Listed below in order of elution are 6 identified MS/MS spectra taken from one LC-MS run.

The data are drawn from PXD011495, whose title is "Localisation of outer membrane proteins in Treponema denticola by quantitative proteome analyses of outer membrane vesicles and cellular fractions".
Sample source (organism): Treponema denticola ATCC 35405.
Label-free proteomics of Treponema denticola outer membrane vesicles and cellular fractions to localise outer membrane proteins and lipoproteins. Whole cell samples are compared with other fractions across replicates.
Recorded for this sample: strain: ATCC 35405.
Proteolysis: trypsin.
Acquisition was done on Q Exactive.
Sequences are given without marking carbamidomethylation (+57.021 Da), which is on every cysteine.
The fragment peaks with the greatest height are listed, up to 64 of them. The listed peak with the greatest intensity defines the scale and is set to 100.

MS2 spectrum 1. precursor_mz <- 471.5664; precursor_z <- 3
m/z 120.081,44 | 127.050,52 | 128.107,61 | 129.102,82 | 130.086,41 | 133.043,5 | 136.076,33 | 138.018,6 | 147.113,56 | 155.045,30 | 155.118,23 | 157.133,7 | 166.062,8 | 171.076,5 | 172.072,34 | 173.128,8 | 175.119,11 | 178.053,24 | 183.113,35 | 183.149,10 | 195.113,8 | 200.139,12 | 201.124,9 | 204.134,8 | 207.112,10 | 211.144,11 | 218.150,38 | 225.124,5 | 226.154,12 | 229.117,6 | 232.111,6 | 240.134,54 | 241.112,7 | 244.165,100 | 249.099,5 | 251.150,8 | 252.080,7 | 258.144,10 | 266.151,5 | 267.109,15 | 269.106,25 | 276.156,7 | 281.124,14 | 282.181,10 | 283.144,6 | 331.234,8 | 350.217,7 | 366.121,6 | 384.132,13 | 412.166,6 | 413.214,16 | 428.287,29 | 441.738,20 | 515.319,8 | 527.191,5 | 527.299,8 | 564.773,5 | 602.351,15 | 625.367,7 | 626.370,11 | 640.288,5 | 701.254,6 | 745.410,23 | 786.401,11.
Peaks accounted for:
* 129.102 = y1-H2O
* 130.086 = y1-NH3
* 147.113 = y1
* 155.045 = b2-NH3
* 172.072 = b2
* 200.139 = y2-H2O
* 201.124 = y2-NH3
* 218.150 = y2
* 282.181 = int PLA
* 331.234 = y3
* 384.132 = int DMH
* 412.166 = int MHE(me)
* 428.287 = y4
* 441.738 = y8^2+
* 515.319 = y5
* 527.191 = int DMHE(me)
* 564.773 = y10^2+
* 602.351 = y6
* 745.410 = y7
Call: GNLDMHE(me)SSPLAK
Match confidence: good, 90%
Calculated monoisotopic mass: 1411.6766 Da
Backbone bonds with an ion: 10 of 12
Protein match: Surface antigen, putative (TDE_2735, Q73J41)
Measured neutral mass: 1411.677 Da

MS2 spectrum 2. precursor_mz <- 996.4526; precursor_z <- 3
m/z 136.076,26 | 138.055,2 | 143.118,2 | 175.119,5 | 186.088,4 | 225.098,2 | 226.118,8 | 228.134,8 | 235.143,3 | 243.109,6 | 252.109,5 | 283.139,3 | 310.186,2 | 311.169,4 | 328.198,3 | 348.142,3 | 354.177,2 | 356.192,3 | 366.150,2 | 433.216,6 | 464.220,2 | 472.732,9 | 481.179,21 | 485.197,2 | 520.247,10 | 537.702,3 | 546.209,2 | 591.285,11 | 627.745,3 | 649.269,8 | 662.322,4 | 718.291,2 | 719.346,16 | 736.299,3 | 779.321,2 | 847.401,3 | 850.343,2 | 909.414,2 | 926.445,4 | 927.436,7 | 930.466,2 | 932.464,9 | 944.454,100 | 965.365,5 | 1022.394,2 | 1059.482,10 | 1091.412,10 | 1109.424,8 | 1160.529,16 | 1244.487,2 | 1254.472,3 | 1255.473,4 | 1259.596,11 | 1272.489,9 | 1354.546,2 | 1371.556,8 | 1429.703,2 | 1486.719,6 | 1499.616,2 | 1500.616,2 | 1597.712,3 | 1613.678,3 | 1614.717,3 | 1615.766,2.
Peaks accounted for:
* 136.076 = Y immonium
* 175.119 = y1
* 186.088 = int QG
* 226.118 = int PQ
* 228.134 = int VQ
* 243.109 = int QGG
* 252.109 = b2
* 283.139 = int PQG
* 348.142 = b3-H2O
* 354.177 = int PQGA
* 356.192 = int QGGI
* 366.150 = b3
* 433.216 = y4
* 464.220 = y10-NH3^2+
* 472.732 = y10^2+
* 481.179 = b4
* 485.197 = int PASND
* 520.247 = y5
* 546.209 = b11-H2O^2+
* 591.285 = y6
* 627.745 = b12-H2O^2+
* 649.269 = b6
* 662.322 = y7
* 718.291 = b7-H2O
* 719.346 = y8
* 736.299 = b7
* 847.401 = y9
* 850.343 = b8
* 926.445 = y10-H2O
* 927.436 = y10-NH3
* 944.454 = y10
* 965.365 = b9
* 1022.394 = b10
* 1059.482 = y11
* 1091.412 = b11-H2O
* 1109.424 = b11
* 1160.529 = y12
* 1244.487 = a12
* 1254.472 = b12-H2O
* 1255.473 = b12-NH3
* 1259.596 = y13
* 1272.489 = b12
* 1371.556 = b13
* 1429.703 = y15
* 1486.719 = y16
* 1499.616 = b14
* 1500.616 = b14 iso1
Call: HNNDPASNDGSYVQGGIVTDPQGAASGSNR at M+2
Match confidence: firm, 98%
Calculated monoisotopic mass: 2984.3245 Da
Backbone bonds with an ion: 24 of 29
Protein match: Sulfatase-modifying factor enzyme-like domain-containing protein (TDE_2515, Q73JX2)
Measured neutral mass: 2986.336 Da (M+2 peak)

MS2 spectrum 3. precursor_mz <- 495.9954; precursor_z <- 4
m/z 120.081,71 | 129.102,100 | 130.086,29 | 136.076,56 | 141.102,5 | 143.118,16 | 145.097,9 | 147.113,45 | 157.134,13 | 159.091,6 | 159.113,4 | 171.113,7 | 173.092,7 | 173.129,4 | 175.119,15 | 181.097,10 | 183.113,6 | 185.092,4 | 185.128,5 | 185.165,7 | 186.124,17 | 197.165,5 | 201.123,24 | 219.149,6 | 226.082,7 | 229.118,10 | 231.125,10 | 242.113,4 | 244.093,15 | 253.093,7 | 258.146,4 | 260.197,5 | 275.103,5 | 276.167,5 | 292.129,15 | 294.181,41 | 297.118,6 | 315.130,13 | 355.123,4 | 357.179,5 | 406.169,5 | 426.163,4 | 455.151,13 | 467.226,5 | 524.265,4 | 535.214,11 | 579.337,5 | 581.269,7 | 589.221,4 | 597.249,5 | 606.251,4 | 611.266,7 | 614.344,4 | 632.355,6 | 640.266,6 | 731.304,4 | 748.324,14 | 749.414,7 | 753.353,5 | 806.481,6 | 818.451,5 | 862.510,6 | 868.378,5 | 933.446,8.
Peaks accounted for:
* 120.081 = F immonium
* 129.102 = y1-H2O
* 130.086 = y1-NH3
* 136.076 = Y immonium
* 143.118 = int AV-CO
* 147.113 = y1
* 171.113 = int AV
* 186.124 = int GK
* 201.123 = int ID-CO
* 226.082 = int NE-H2O
* 229.118 = int ID
* 244.093 = int NE
* 253.093 = int HD
* 275.103 = b2-NH3
* 292.129 = b2
* 294.181 = y2
* 297.118 = int NEA-H2O
* 315.130 = int NEA
* 406.169 = b3
* 455.151 = int HDSD
* 467.226 = y8^2+
* 535.214 = b4
* 589.221 = b5-NH3
* 606.251 = b5
* 611.266 = y5
* 731.304 = y6-NH3
* 748.324 = y6
Call: YQNEAVIDIGKHDSDFK at M+2
Match confidence: firm, 99%
Calculated monoisotopic mass: 1977.9432 Da
Backbone bonds with an ion: 9 of 16
Protein match: TPR domain protein (TDE_1244, Q73NB1)
Measured neutral mass: 1979.952 Da (M+2 peak)

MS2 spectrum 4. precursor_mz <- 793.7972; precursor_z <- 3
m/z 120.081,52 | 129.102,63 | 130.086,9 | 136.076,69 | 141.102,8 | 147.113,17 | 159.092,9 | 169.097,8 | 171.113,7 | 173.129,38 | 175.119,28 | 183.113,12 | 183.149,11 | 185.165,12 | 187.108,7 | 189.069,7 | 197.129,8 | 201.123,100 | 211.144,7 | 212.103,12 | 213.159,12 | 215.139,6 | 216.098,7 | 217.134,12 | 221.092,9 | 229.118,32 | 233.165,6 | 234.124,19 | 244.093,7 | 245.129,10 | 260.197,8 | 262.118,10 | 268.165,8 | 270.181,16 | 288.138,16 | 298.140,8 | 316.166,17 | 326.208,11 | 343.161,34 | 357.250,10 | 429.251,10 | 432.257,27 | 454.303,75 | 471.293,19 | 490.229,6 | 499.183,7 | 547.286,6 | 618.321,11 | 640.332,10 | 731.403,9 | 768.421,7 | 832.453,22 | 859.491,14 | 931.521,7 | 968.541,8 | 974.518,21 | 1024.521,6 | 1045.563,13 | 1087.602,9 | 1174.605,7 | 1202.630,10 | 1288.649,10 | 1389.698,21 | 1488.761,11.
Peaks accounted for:
* 120.081 = F immonium
* 129.102 = y1-H2O
* 130.086 = y1-NH3
* 147.113 = y1
* 173.129 = a2
* 183.113 = b2-H2O
* 201.123 = b2
* 260.197 = y2
* 268.165 = int PIG
* 270.181 = b5^2+
* 316.166 = int PFA
* 357.250 = y3
* 429.251 = int PFAL
* 454.303 = y4
* 968.541 = b10
Call: TVKPIGSGLDVTVEPFALVPPIK at M+2
Match confidence: good, 85%
Calculated monoisotopic mass: 2376.3668 Da
Backbone bonds with an ion: 7 of 22
Protein match: Uncharacterized protein (TDE_1533, Q73MH5)
Measured neutral mass: 2378.370 Da (M+2 peak)

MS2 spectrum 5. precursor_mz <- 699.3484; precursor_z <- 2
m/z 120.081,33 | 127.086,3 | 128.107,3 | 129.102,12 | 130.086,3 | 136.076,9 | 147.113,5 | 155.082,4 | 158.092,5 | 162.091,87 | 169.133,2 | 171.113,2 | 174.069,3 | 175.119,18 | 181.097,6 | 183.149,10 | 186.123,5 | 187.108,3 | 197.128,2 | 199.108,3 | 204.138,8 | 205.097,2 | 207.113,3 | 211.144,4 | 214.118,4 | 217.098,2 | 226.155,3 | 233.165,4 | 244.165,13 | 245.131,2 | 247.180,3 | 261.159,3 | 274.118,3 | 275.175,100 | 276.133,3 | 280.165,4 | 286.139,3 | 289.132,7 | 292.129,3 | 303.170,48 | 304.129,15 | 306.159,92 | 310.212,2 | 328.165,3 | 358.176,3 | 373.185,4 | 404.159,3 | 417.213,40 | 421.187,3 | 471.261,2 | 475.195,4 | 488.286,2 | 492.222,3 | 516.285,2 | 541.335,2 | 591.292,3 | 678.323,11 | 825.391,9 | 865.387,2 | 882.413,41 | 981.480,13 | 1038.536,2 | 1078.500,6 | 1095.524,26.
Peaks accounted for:
* 120.081 = F immonium
* 136.076 = Y immonium
* 158.092 = y1-NH3
* 171.113 = int VA
* 175.119 = y1
* 186.123 = int NV-CO
* 187.108 = int SV
* 205.097 = int GF
* 214.118 = int NV
* 274.118 = int GFS-H2O
* 275.175 = a2
* 286.139 = int VAD
* 289.132 = y2-NH3
* 292.129 = int GFS
* 303.170 = b2
* 306.159 = y2
* 404.159 = y3-NH3
* 417.213 = b3
* 421.187 = y3
* 475.195 = y4-NH3
* 488.286 = a4
* 492.222 = y4
* 516.285 = b4
* 591.292 = y5
* 678.323 = y6
* 825.391 = y7
* 865.387 = y8-NH3
* 882.413 = y8
* 981.480 = y9
* 1078.500 = y10-NH3
* 1095.524 = y10
Call: (+26)-IYNVGFSVADMR
Match confidence: good, 85%
Calculated monoisotopic mass: 1396.6809 Da
Backbone bonds with an ion: 10 of 11
Protein match: Lipoprotein, putative (TDE_1584, Q73MC5)
Measured neutral mass: 1396.682 Da

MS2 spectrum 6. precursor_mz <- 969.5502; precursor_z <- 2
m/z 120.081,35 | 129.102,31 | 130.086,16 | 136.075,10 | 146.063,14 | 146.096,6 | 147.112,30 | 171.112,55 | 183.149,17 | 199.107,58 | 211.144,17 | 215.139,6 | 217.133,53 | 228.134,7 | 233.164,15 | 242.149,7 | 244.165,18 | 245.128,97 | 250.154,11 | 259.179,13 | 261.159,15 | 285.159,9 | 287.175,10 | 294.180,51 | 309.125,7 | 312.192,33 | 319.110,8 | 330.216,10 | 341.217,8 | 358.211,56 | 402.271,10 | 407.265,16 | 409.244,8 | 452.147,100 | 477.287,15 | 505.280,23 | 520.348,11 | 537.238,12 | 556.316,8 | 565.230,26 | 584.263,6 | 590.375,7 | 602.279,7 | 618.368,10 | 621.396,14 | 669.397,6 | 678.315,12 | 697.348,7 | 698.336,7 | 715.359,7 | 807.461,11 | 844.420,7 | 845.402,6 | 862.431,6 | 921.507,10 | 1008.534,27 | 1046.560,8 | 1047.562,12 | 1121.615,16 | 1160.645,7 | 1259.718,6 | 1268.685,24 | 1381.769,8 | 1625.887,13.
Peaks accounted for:
* 120.081 = F immonium
* 129.102 = y1-H2O
* 130.086 = y1-NH3
* 147.112 = y1
* 171.112 = a2
* 199.107 = b2
* 294.180 = y2
* 312.192 = b3
* 358.211 = int LPF
* 407.265 = y3
* 409.244 = b4
* 505.280 = int PFIF
* 520.348 = y4
* 556.316 = b5
* 621.396 = y5
* 669.397 = b6
* 807.461 = y7
* 921.507 = y8
* 1008.534 = y9
* 1121.615 = y10
* 1268.685 = y11
* 1381.769 = y12
* 1625.887 = y14
Call: TPLPFIFLSNGETLLFK at M+1
Match confidence: good, 90%
Calculated monoisotopic mass: 1936.0710 Da
Backbone bonds with an ion: 14 of 16
Protein match: Type I restriction-modification system, R subunit (hsdR-2, Q73J29)
Measured neutral mass: 1937.086 Da (M+1 peak)